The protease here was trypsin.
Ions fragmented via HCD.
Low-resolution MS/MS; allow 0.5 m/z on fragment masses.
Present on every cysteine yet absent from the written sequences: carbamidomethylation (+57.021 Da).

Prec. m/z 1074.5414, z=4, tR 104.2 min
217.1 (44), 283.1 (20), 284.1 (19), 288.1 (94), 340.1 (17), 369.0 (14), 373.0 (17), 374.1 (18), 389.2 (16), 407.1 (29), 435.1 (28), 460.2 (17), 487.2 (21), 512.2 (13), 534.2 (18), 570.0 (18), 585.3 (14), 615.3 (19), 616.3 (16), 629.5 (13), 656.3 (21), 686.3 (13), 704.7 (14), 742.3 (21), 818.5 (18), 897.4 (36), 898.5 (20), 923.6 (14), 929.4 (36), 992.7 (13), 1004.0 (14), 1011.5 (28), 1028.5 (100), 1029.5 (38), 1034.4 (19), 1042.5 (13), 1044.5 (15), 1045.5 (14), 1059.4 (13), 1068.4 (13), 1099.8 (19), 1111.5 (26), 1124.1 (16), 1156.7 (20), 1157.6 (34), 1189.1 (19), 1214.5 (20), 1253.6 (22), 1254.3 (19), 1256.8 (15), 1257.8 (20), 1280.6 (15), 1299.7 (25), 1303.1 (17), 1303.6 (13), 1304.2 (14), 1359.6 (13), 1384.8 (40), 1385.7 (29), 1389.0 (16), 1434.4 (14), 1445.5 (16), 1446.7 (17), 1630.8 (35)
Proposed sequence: TDAFVPGQPFELQFLVLENEYQVFVNNKPICQFAHR - high
Modified residues: only the fixed ones | Formula: C199H292N50O55S | Calculated mass: 4294.1310 Da | Explained intensity: 39% | Backbone bonds with an ion: 11 of 35 | Peptide ends: one end was not made by the enzyme | Residues whose order the peaks leave open: T1-D2, P6-F14, V16-Y21, Q22-V23, F24-V25, P29-R36
Assigned peaks: 1028.5 y8, 288.1 b3, 217.1 b2, 1384.8 y11, 1029.5 y8 13C, 929.4 y15 2+, 1630.8 y13, 1385.7 y11 13C, 435.1 b4, 1253.6 y20 2+ or y10-NH3, 1156.7 y9, 534.2 b5, 1303.1 y21 2+, 512.2 y4-H2O, 1042.5 b10-H2O, 1359.6 y22 2+